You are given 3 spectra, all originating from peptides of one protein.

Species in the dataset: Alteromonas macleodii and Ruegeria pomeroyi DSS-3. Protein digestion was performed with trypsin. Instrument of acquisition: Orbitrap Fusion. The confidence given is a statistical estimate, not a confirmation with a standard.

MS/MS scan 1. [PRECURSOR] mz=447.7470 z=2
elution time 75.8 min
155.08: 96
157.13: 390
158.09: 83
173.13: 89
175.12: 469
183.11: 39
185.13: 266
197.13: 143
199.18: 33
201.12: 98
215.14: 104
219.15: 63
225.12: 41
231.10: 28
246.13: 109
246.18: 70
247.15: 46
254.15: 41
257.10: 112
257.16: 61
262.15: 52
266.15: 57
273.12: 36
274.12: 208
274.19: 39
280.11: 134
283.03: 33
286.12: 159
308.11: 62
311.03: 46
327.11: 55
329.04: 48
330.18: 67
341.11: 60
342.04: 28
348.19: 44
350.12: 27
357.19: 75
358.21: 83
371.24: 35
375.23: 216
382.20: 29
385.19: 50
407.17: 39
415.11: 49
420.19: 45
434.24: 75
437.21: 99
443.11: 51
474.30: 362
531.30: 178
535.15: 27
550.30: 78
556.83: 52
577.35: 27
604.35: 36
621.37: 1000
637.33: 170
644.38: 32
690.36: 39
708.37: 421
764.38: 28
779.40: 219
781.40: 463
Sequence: LC[+57.0215]FVTVR (high, 99%)
Peak annotations: 158.09 y1-NH3+; 173.13 internal VT-CO; 175.12 y1+; 183.11 internal VT-H2O; 201.12 internal VT; 246.13 a2+; 257.16 y2-NH3+; 274.12 b2+; 274.19 y2+; 280.11 internal C[+57.0215]F-CO; 308.11 internal C[+57.0215]F; 330.18 internal FVT-H2O; 348.19 internal FVT; 358.21 y3-NH3+; 375.23 y3+; 382.20 y6-H2O++; 407.17 internal C[+57.0215]FV; 474.30 y4+; 604.35 y5-NH3+; 621.37 y5+; 764.38 y6-NH3+; 781.40 y6+
Likely also present: LAASLFDR (2+, m/z 446.75): 185.13 b2+; 437.21 y3+; 550.30 y4+; 637.33 y5+; 708.37 y6+; 779.40 y7+

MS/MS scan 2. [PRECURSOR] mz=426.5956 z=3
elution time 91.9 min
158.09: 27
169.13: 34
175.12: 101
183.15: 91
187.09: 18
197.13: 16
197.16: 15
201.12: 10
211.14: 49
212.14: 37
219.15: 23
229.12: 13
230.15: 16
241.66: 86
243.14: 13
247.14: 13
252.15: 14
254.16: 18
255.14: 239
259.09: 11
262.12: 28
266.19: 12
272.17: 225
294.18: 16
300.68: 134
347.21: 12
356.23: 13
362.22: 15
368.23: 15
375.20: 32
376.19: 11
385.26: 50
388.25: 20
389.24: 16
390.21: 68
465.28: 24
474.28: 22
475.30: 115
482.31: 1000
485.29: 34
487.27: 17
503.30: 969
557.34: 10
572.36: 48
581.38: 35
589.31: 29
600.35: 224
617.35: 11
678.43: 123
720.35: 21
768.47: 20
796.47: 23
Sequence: KGGFLPPVPLPR (high, 99%)
Peak annotations: 158.09 y1-NH3+; 169.13 internal PV-CO; 175.12 y1+; 183.15 internal LP-CO; 197.13 internal PV; 211.14 internal LP; 241.66 y4++; 243.14 b3+; 252.15 b5++; 254.16 y2-H2O+; 255.14 y2-NH3+; 262.12 internal GGF; 272.17 y2+; 294.18 internal PPV; 300.68 b6++; 362.22 a4+; 368.23 y3-NH3+; 375.20 internal GGFL; 385.26 y3+; 388.25 y7++; 390.21 b4+; 465.28 y4-NH3+; 475.30 a5+; 482.31 y4+; 485.29 b5-H2O+; 503.30 b5+; 572.36 a6+; 581.38 y5+; 600.35 b6+; 678.43 y6+; 768.47 a8+; 796.47 b8+

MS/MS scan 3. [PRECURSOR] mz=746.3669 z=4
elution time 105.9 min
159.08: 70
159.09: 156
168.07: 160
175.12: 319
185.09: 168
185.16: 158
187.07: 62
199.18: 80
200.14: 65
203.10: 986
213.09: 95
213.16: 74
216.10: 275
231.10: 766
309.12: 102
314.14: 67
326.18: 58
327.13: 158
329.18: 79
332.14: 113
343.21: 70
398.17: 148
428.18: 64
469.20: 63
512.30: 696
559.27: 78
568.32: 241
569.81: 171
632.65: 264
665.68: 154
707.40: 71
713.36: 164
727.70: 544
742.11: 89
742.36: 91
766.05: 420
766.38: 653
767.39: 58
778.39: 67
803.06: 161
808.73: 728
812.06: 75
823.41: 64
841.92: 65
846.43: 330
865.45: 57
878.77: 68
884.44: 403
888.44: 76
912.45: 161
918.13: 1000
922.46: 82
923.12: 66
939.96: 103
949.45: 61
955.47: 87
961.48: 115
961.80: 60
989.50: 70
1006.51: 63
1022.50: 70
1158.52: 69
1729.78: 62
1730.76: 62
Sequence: TETNLQDWVGRQESAEDWLRPQPAR (high, 99%)
Peak annotations: 159.08 internal SA; 159.09 Imm-W; 175.12 y1+; 203.10 a2+; 213.09 b2-H2O+; 216.10 internal TN; 231.10 b2+; 314.14 b3-H2O+; 326.18 y3-NH3+; 329.18 internal TNL; 332.14 b3+; 343.21 y3+; 428.18 b4-H2O+; 512.30 y8++; 559.27 b5+; 568.32 y5+; 569.81 y9++; 632.65 y16+++; 665.68 y17+++; 707.40 y6-NH3+; 713.36 y12++; 727.70 y18+++; 742.11 prec-NH3++++; 742.36 prec-NH3++++ isotope; 766.05 y19+++; 766.38 y19+++ isotope; 808.73 y20+++; 841.92 y14++; 846.43 y21+++; 884.44 y22+++; 918.13 y23+++; 939.96 y16-NH3++; 989.50 y17-NH3++

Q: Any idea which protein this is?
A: FAS1-like dehydratase domain-containing protein (SPO1598, Q5LT16, Ruegeria pomeroyi).

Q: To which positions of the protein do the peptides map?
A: TETNLQDWVGRQESAEDWLRPQPAR (2-26), KGGFLPPVPLPR (70-81), LCFVTVR (120-126).

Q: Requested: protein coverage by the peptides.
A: 16%, that is 44 of 277 residues.